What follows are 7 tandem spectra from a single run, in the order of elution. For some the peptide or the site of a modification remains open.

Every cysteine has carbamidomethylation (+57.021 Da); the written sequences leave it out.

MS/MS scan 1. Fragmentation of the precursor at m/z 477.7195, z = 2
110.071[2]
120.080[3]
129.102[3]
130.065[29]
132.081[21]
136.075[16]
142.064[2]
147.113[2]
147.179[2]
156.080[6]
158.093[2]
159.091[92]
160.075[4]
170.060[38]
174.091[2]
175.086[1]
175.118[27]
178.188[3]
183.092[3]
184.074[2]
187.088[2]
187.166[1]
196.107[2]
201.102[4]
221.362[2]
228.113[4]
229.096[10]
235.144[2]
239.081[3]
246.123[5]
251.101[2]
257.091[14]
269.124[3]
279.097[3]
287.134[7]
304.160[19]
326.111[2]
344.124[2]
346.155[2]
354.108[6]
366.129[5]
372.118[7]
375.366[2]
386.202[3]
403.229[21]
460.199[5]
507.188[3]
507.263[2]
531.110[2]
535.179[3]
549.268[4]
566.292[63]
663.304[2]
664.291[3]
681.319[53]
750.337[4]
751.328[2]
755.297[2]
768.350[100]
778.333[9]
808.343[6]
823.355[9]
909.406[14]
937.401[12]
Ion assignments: {"175.12": "y1 +R", "304.16": "y2 +E", "403.23": "y3 +V", "566.29": "y4 +Y", "681.32": "y5 +D", "768.35": "y6 +S", "158.09": "y1-NH3", "287.13": "y2-NH3", "386.20": "y3-NH3", "549.27": "y4-NH3", "663.30": "y5-H2O", "664.29": "y5-NH3", "750.34": "y6-H2O", "751.33": "y6-NH3", "246.12": "a2", "251.10": "DY-CO internal", "279.10": "DY internal", "366.13": "SDY internal", "136.08": "immonium Y", "159.09": "immonium W"}
Peptide call: WSDYVER
Confidence: almost certain, 99%
Formula: C43H59N11O14
Monoisotopic mass: 953.4243 Da
Mass error: +0.2 ppm
Backbone bonds with an ion: 6 of 6
Observed mass: 953.424 Da
Order not fixed by the main ion series: none

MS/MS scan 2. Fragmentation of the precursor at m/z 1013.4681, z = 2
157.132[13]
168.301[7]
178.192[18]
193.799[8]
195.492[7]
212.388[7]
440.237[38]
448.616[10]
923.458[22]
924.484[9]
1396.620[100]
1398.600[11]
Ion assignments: {"440.24": "y3 +HQR", "923.46": "y8", "1396.62": "y12", "157.13": "a2"}
Peptide call: AIGDSSVPSECPGTLDHQR
Confidence: about even, 60%
Runners-up: other (about even, 40%)
Observed mass: 2024.922 Da

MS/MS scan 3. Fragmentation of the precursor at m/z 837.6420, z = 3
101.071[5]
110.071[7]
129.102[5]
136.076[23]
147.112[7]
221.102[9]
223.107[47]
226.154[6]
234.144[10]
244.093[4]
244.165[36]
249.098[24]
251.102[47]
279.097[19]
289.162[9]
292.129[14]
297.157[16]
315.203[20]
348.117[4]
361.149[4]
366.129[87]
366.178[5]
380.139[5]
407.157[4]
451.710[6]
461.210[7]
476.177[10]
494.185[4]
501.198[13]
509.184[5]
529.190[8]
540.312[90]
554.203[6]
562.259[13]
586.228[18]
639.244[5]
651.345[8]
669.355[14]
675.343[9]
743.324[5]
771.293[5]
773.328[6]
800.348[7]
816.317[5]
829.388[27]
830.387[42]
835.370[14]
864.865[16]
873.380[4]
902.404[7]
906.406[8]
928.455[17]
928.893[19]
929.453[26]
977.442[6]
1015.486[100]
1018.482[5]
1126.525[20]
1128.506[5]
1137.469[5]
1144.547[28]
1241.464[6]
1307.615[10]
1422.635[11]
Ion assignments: {"147.11": "y1 +K", "234.14": "y2 +S", "1241.46": "y10", "771.29": "y12++ +HY", "249.10": "b2 +(pyro)-QH", "380.14": "b3 +M", "509.18": "b4 +E", "554.20": "b9++", "129.10": "y1-H2O", "221.10": "a2", "101.07": "immonium Q", "110.07": "immonium H", "136.08": "immonium Y"}
Peptide call: (pyro)-QHMENEM(ox)AHYACDCWDAESK
Confidence: highly likely, 90%
Formula: C102H143N29O38S4
Monoisotopic mass: 2509.9032 Da
Mass error: +0.4 ppm
Backbone bonds with an ion: 8 of 19
Observed mass: 2509.904 Da
Order not fixed by the main ion series: Q1-H2, N5-A8, A11-E18
Probable second peptide in the scan: SYDYQSVCEPGAAPK (2+), giving y2 244.17, b2 251.10, y3 315.20, b3 366.13, b4 529.19, y6 540.31, y7 669.36, y8 829.39, y9 928.46, y10 1015.49

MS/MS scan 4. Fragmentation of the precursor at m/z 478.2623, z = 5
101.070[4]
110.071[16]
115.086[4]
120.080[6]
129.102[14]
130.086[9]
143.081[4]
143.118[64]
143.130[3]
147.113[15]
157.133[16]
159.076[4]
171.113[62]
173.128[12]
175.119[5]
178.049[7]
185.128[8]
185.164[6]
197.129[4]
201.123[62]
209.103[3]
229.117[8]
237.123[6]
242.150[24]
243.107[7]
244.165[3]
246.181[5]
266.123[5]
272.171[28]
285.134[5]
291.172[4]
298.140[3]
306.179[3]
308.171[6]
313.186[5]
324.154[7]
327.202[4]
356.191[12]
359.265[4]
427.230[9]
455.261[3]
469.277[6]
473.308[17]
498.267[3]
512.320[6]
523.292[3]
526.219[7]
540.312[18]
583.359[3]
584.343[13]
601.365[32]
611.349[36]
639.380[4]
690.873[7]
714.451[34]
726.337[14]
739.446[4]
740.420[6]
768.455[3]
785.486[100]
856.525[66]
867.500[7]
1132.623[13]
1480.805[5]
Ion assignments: {"175.12": "y1 +R", "272.17": "y2 +P", "611.35": "y5 +PIE", "306.18": "y5++", "739.45": "y6 +K", "867.50": "y7 +Q", "1132.62": "y9 +HQ", "427.23": "y10+++ +F", "690.87": "y11++ +T", "171.11": "b2 +VA", "308.17": "b3 +H", "143.12": "a2", "101.07": "immonium Q", "110.07": "immonium H", "120.08": "immonium F"}
Peptide call: VAHTSLDALVTFHQQKPIEPR
Confidence: almost certain, 99%
Formula: C107H171N31O31
Monoisotopic mass: 2386.2757 Da
Mass error: -0.3 ppm
Backbone bonds with an ion: 10 of 20
Observed mass: 2386.275 Da
Order not fixed by the main ion series: V1-A2, T4-V10, H13-Q14, P17-E19

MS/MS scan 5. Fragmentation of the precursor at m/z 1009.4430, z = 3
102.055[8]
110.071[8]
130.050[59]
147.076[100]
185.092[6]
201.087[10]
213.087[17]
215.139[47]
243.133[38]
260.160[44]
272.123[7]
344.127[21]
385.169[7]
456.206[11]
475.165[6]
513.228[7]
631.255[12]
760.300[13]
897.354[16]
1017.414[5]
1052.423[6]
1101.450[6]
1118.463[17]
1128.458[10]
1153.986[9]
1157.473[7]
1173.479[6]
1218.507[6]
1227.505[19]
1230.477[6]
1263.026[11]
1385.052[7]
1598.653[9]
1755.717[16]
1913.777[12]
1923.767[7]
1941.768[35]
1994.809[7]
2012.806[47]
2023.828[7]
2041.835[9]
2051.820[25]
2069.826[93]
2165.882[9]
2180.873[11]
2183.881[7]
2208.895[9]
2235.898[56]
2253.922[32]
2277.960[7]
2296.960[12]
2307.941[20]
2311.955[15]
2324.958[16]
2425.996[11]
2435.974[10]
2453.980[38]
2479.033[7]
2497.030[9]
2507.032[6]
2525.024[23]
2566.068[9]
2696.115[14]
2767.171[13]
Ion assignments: {"147.08": "y1 +Q", "260.16": "y2 +L", "243.13": "b2 +IE", "2183.88": "b20", "2311.96": "b22 +AG", "2696.12": "b26", "2767.17": "b27 +A", "130.05": "y1-NH3", "2165.88": "b20-H2O", "215.14": "a2", "272.12": "AEA internal", "344.13": "PDM internal", "385.17": "PSAE internal", "456.21": "PSAEA internal", "475.17": "PDMM internal", "631.26": "PDMMGV internal", "102.06": "immonium E", "110.07": "immonium H"}
Peptide call: IEPDMMGVEHGFETASHEGEAGPSAEALQ
Confidence: about even, 60%
Runners-up: other (about even, 40%)
Observed mass: 3025.307 Da

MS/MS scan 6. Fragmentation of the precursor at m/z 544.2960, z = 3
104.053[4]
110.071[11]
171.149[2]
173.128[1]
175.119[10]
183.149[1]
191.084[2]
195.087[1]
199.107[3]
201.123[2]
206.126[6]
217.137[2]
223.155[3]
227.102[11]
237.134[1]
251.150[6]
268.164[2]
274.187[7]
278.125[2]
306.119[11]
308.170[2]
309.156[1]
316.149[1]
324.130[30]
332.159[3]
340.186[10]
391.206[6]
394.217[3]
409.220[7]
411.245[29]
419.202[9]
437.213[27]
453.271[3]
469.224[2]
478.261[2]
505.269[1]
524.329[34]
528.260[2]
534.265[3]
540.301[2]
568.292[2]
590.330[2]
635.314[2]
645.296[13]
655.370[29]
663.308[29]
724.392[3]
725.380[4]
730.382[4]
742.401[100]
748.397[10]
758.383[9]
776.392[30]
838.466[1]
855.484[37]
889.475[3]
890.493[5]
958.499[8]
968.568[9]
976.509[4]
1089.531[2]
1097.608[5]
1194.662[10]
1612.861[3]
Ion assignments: {"175.12": "y1 +R", "274.19": "y2 +V", "411.25": "y3 +H", "206.13": "y3++", "524.33": "y4 +I", "655.37": "y5 +M", "742.40": "y6 +S", "855.48": "y7 +L", "968.57": "y8 +I", "1097.61": "y9 +E", "1194.66": "y10 +P", "324.13": "b3 +EGH", "437.21": "b4 +L", "534.27": "b5 +P", "663.31": "b6 +E", "332.16": "b6++", "776.39": "b7 +I", "889.48": "b8 +L", "976.51": "b9 +S", "394.22": "y3-NH3", "724.39": "y6-H2O", "725.38": "y6-NH3", "838.47": "y7-NH3", "540.30": "y9-H2O++", "306.12": "b3-H2O", "419.20": "b4-H2O", "645.30": "b6-H2O", "758.38": "b7-H2O", "958.50": "b9-H2O", "1089.53": "b10-H2O", "409.22": "a4", "635.31": "a6", "748.40": "a7", "173.13": "LS-CO internal", "195.09": "GH internal", "199.11": "PE-CO internal", "201.12": "LS internal", "223.16": "HL-CO internal", "227.10": "PE internal", "237.13": "HV internal", "251.15": "HL internal", "308.17": "GHL internal", "340.19": "LPE internal", "453.27": "LPEI internal", "469.22": "SMIH internal", "104.05": "immonium M", "110.07": "immonium H"}
Peptide call: EGHLPEILSMIHVR
Confidence: almost certain, 99%
Formula: C72H119N21O20S
Monoisotopic mass: 1629.8661 Da
Mass error: +0.0 ppm
Backbone bonds with an ion: 11 of 13
Observed mass: 1629.866 Da
Order not fixed by the main ion series: E1-H3

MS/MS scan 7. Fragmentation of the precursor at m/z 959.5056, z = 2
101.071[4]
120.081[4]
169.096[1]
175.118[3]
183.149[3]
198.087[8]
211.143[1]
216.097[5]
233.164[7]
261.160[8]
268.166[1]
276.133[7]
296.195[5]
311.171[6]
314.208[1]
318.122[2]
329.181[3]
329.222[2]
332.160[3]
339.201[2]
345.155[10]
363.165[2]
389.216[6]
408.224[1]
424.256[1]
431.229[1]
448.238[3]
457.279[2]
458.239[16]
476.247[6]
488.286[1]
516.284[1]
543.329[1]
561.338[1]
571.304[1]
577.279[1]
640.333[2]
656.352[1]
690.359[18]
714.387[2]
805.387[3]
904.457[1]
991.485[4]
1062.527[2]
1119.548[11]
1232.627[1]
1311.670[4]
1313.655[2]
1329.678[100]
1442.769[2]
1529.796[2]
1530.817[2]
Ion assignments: {"175.12": "y1 +R", "448.24": "y3 +LC", "577.28": "y4 +E", "690.36": "y5 +L", "805.39": "y6 +D", "904.46": "y7 +V", "991.49": "y8 +S", "1062.53": "y9 +A", "1119.55": "y10 +G", "1232.63": "y11 +I", "1329.68": "y12 +P", "1442.77": "y13 +I", "1529.80": "y14 +S", "261.16": "b2 +IF", "389.22": "b3 +Q", "476.25": "b4 +S", "318.12": "y2-NH3", "1311.67": "y12-H2O", "458.24": "b4-H2O", "233.16": "a2", "183.15": "IP-CO internal", "198.09": "QS-H2O internal", "211.14": "IP internal", "216.10": "QS internal", "268.17": "PIG internal", "276.13": "FQ internal", "311.17": "QSI-H2O internal", "329.18": "QSI internal", "339.20": "PIGA internal", "345.16": "FQS-H2O internal", "363.17": "FQS internal", "101.07": "immonium Q", "120.08": "immonium F"}
Peptide call: IFQSIPIGASVDLELCR
Confidence: almost certain, 99%
Formula: C85H140N22O26S
Monoisotopic mass: 1917.0030 Da
Mass error: -3.3 ppm
Backbone bonds with an ion: 14 of 16
Observed mass: 1916.997 Da
Order not fixed by the main ion series: I1-F2, L15-C16

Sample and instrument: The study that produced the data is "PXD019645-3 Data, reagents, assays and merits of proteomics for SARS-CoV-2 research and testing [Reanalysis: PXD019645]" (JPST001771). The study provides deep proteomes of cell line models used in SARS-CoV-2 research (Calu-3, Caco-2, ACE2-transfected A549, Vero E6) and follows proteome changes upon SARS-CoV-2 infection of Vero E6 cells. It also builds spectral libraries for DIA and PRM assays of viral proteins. Conditions of this sample: material: cells. Enzyme: trypsin. The mass spectrometer was Orbitrap Fusion Lumos.